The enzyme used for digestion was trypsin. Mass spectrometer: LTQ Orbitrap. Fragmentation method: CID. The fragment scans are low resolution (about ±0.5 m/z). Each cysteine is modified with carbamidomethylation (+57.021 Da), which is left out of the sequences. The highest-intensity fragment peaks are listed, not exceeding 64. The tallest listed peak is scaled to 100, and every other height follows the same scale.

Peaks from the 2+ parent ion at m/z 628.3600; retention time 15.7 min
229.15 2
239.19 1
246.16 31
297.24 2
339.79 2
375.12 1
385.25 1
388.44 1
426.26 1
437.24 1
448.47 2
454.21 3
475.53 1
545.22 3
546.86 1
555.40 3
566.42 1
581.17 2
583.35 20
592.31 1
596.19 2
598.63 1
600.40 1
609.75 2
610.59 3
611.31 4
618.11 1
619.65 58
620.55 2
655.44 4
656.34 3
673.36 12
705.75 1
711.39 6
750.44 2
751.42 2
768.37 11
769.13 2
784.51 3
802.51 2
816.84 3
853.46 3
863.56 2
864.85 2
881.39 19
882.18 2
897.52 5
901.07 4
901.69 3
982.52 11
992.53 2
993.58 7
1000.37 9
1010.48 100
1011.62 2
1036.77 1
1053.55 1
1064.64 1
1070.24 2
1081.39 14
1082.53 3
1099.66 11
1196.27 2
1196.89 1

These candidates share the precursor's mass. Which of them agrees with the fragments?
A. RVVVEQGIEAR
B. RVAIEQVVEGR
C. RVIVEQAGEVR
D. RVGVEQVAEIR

Chosen: A (RVVVEQGIEAR).

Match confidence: 0.99
Explained peaks:
- 246.16: y2
- 454.21: b4
- 545.22: y5
- 555.40: a5
- 583.35: b5
- 619.65: precursor-H2O 2+
- 655.44: y6-H2O
- 673.36: y6
- 711.39: b6
- 751.42: b7-NH3
- 768.37: b7
- 784.51: y7-H2O
- 853.46: a8
- 881.39: b8
- 982.52: y9-H2O or a9
- 992.53: b9-H2O
- 993.58: b9-NH3
- 1000.37: y9
- 1010.48: b9
- 1011.62: b9 M+1
- 1081.39: b10
- 1099.66: y10